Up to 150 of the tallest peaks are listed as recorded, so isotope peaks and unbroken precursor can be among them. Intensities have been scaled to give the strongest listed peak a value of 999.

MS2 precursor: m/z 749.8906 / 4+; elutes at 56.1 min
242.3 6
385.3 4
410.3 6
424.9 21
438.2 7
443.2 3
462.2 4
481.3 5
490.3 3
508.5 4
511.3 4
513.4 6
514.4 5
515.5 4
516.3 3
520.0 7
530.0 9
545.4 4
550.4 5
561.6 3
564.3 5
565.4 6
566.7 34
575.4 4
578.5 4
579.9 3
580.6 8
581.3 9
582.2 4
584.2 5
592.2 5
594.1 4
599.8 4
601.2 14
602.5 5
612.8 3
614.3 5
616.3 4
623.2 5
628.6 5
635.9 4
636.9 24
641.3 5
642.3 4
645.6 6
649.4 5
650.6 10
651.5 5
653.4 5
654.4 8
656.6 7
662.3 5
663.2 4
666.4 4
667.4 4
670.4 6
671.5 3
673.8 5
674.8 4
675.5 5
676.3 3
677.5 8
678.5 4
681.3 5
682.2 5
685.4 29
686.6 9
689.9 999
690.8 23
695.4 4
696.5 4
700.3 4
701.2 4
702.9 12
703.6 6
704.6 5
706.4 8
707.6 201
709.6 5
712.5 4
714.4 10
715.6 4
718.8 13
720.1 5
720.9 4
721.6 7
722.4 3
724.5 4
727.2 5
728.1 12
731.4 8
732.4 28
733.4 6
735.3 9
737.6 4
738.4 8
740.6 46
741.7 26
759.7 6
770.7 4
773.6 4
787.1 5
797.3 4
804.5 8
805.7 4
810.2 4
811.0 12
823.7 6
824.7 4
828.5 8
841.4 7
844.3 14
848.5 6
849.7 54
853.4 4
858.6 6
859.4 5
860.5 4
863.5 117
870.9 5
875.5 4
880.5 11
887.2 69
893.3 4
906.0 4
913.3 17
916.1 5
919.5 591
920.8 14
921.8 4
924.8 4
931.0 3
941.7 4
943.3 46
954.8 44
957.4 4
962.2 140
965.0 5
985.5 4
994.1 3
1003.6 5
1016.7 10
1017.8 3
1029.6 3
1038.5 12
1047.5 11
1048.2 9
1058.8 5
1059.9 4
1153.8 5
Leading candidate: LGAPAGTVVHGEPLPDFGGAHPDPNLVYAK (confidence 0.90)
Modifications: none | Calculated mass: 2995.5192 Da | Explained intensity: 66% | Observed mass: 2995.533 Da | Order not shown by the fragments: G2-A5, G6-E12, P13-L14, P15-P22, D23-P24, N25-K30
Marked peaks:
- y16^3+, 566.7
- y18^3+, 636.9
- b15-H2O^2+, 689.9
- y6, 707.6
- y25^3+, 863.5
- y8, 919.5
- y18^2+, 954.8
- y29^3+, 962.2

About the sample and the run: Sample from Acidithiobacillus caldus. Peptides were generated by digestion with trypsin. Instrument: LTQ Orbitrap Elite; fragmentation: CID. Fragments were measured at unit resolution, so match them within 0.5 m/z.